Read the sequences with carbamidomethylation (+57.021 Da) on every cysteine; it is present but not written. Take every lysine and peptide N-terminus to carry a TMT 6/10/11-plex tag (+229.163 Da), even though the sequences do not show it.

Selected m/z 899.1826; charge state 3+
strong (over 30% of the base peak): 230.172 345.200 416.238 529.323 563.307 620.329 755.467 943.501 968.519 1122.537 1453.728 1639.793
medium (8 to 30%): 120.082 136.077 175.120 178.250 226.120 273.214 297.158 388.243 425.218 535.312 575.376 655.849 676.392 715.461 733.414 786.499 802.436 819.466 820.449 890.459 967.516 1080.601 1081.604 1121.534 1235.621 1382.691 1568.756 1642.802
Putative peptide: EGLPTTDPQAALAGVLLPM(ox)AGAK - tentative
Measured neutral mass: 2694.526 Da
Ions assigned:
ion	m/z
y4	575.376
y6	819.466
b2	416.238
b3	529.323
b7	943.501
y6-CH4SO	755.467
y6-NH3	802.436
a2	388.243
PQA internal	297.158
whole tag	230.172
Apparently also in the isolation window: DAFLGSFLYEYSR/2 at m/z 898.96, with y1 175.120, y3 425.218, b3 563.307, b4 676.392, b5 733.414, b6 820.449, b7 967.516, b8 1080.601, y9 1121.534

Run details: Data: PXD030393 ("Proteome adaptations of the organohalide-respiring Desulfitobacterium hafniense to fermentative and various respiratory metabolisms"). The specimen is from Desulfitobacterium hafniense DCB-2. Recorded for this sample: strain: DCB-2; material: cells; extract: OFF-Gel peptide fraction; fraction: 01. The protease used was trypsin. The instrument was Orbitrap Fusion Lumos, and the fragmentation method was HCD.